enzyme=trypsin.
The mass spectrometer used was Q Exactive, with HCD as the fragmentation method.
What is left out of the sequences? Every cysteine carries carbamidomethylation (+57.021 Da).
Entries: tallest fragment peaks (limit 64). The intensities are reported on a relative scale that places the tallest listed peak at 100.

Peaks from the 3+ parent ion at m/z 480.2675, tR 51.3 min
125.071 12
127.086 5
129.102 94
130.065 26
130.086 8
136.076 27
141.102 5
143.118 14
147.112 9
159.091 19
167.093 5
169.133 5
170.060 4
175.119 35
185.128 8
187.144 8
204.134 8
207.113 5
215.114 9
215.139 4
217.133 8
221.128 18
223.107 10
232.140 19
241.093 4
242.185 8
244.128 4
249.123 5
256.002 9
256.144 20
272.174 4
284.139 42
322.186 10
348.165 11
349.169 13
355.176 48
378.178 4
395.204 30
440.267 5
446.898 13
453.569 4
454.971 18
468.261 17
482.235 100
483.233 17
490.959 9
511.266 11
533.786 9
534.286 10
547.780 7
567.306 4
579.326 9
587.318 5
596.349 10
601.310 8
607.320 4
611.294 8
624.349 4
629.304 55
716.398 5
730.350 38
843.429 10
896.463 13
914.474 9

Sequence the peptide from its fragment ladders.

Precursor (3+) at m/z 480.2675: neutral mass 1437.781 Da.

y series read C-terminus first; origin at water plus a proton (19.018):
y1 175.119: +156.101 = R
y2 232.140: +57.021 = G
y3 395.204: +163.064 = Y
y4 482.235: +87.031 = S
y5 629.304: +147.069 = F
y6 730.350: +101.046 = T
y7 843.429: +113.079 = L/I
y8 914.474: +71.045 = A
Interval from the last y ion to the full peptide (MH+): 524.31 = a gap, left open

b ladder, starting at 1.007 for a proton, read from the N-terminus:
b2 242.185: +241.178 = a gap (could be K + L/I, in either order)
b(n) 596.349: +354.164 = a gap, left open

Between the cleavages of b 242.185 and y 914.474, by the precursor mass: 283.14 = a gap (could be P + W, in either order)

Reading, N- to C-terminus: [gap 241.178][gap 283.14]ALTFSYGR (unresolved stretches are given as masses). L is written for L/I.

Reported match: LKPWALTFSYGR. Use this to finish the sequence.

The gap of 241.178 is LK, calculated 241.179.
The gap of 283.14 is PW, calculated 283.132.
Whole peptide: calculated 1437.777 Da, measured 1437.781.

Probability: 98%
Fragment ions: 136.076: imm(Y); 159.091: imm(W); 175.119: y(1); 185.128: int AL; 187.144: int LT-CO; 215.114: y(2)-NH3; 215.139: int LT; 221.128: int TF-CO; 232.140: y(2); 242.185: b(2); 249.123: int TF; 256.144: int PW-CO; 284.139: int PW; 355.176: int PWA; 378.178: y(3)-NH3; 395.204: y(3); 468.261: int PWAL; 482.235: y(4); 579.326: b(5)-NH3; 596.349: b(5); 611.294: y(5)-H2O; 629.304: y(5); 730.350: y(6); 843.429: y(7); 896.463: y(8)-H2O; 914.474: y(8)